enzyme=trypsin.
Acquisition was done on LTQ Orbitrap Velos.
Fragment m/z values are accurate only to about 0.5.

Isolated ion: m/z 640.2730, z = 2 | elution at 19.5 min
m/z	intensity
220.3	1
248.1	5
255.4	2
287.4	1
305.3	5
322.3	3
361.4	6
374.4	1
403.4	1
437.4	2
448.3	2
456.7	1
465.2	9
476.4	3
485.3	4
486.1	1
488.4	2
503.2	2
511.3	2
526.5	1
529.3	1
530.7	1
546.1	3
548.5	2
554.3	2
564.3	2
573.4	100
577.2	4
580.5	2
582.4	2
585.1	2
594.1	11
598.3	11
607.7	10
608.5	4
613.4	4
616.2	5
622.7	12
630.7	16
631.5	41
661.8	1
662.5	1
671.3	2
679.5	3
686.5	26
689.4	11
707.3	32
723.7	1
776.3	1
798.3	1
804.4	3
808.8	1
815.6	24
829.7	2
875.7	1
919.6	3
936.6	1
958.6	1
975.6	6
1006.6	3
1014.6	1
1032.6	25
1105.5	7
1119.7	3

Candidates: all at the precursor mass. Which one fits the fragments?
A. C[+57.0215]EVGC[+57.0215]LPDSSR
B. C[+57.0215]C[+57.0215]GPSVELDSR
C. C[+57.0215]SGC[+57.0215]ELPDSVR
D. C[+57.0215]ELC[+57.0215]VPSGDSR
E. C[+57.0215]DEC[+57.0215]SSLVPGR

C

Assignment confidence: almost certain, 99%
Annotated peaks: 361.4 y3 | 476.4 y4 | 573.4 y5 | 686.5 y6 | 815.6 y7 | 975.6 y8 | 1032.6 y9 | 1119.7 y10 | 248.1 b2 | 305.3 b3 | 465.2 b4 | 594.1 b5 | 707.3 b6 | 804.4 b7 | 919.6 b8 | 1006.6 b9 | 1105.5 b10 | 689.4 b6-H2O | 679.5 a6 | 631.5 p-H2O²⁺